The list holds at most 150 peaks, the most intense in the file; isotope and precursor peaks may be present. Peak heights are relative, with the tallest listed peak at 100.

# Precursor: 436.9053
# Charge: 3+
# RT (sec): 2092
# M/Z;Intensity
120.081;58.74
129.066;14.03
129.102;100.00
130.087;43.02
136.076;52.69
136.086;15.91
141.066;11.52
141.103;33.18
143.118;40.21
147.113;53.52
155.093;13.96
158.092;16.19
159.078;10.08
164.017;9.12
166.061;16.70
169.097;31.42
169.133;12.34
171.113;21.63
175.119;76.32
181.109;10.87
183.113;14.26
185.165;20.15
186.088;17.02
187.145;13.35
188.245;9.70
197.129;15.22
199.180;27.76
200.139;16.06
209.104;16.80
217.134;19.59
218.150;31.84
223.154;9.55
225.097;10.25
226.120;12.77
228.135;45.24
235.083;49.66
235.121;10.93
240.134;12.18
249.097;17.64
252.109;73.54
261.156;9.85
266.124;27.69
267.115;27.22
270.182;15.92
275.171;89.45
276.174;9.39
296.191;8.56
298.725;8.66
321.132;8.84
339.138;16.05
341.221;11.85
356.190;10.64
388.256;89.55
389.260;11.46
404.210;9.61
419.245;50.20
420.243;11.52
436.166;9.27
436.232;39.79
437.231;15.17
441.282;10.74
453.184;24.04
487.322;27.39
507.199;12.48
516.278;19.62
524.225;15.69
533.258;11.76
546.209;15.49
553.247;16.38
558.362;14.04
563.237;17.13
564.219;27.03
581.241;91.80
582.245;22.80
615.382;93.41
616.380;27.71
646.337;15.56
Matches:
* NHSGGAGIGAVLGAK [almost certain, 99%]
Modifications: none; Monoisotopic mass: 1307.6946 Da; Mass error: -0.4 ppm; Bond coverage: 12 of 14; Observed mass: 1307.694 Da
Peak assignments: 129.10 -> y1-H2O, 615.38 -> y7, 581.24 -> b7, 388.26 -> y4, 275.17 -> y3, 252.11 -> b2, 147.11 -> y1, 235.08 -> b2-NH3, 228.14 -> int GIG, 130.09 -> y1-NH3, 143.12 -> int GI-CO, 218.15 -> y2, 616.38 -> y7 iso1, 487.32 -> y5, 564.22 -> b7-NH3, 453.18 -> b5, 582.25 -> b7 iso1, 171.11 -> int GI, 563.24 -> b7-H2O, 186.09 -> int GGA, 553.25 -> a7, 200.14 -> y2-H2O, 339.14 -> b3, 270.18 -> int VLG, 524.23 -> b6, 558.36 -> y6, 129.07 -> int GA, 507.20 -> b6-NH3, 341.22 -> int IGAV, 389.26 -> y4 iso1, 225.10 -> int HS, 276.17 -> y3 iso1, 321.13 -> b3-H2O

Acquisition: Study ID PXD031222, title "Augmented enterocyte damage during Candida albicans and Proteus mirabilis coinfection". Organisms in this study: Candida albicans and Proteus mirabilis HI4320. Experimental condition: strain: HI4320; medium: KBM cell culture medium; treatment: none (unconditioned medium); time: 5 h. The enzyme used for digestion was trypsin. MS used: Q Exactive HF.